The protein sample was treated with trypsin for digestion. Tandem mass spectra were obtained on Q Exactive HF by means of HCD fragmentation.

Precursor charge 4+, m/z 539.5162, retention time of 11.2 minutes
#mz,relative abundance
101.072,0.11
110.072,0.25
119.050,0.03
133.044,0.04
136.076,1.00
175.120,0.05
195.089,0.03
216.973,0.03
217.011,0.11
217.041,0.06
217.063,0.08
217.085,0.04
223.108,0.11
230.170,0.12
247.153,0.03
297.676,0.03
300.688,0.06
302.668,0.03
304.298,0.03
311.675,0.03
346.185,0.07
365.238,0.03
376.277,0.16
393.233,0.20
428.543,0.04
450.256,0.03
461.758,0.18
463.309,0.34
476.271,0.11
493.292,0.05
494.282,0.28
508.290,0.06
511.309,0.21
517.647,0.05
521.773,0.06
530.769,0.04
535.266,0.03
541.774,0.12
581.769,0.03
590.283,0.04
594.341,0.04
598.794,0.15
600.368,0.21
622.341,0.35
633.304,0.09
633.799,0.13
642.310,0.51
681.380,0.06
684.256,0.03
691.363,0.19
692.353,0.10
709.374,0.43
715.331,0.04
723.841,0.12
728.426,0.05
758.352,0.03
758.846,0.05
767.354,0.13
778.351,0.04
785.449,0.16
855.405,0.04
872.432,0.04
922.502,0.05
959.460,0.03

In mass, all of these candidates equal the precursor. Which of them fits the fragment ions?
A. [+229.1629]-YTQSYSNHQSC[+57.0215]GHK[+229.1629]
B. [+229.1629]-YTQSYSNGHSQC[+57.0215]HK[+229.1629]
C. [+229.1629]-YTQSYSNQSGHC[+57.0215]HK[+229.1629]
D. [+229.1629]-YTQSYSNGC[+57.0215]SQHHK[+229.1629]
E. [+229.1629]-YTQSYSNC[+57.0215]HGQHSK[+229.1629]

Option E.

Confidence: firm, 99%
Marked peaks:
376.28 y1+ +K[+229.1629]
463.31 y2+ +S
600.37 y3+ +H
300.69 y3++
728.43 y4+ +Q
785.45 y5+ +G
922.50 y6+ +H
461.76 y6++
541.77 y7++ +C[+57.0215]
598.79 y8++ +N
642.31 y9++ +S
428.54 y9+++
723.84 y10++ +Y
767.35 y11++ +S
393.23 b1+ +[+229.1629]-Y
494.28 b2+ +T
622.34 b3+ +Q
709.37 b4+ +S
872.43 b5+ +Y
959.46 b6+ +S
778.35 b11++
590.28 y8-NH3++
633.30 y9-H2O++
633.80 y9-NH3++
715.33 y10-NH3++
758.35 y11-H2O++
758.85 y11-NH3++
476.27 b2-H2O+
691.36 b4-H2O+
692.35 b4-NH3+
855.41 b5-NH3+
365.24 a1+
594.34 a3+
681.38 a4+
195.09 internal-HG
101.07 Imm-Q
110.07 Imm-H
133.04 Imm-C(cam)
136.08 Imm-Y
230.17 intact tag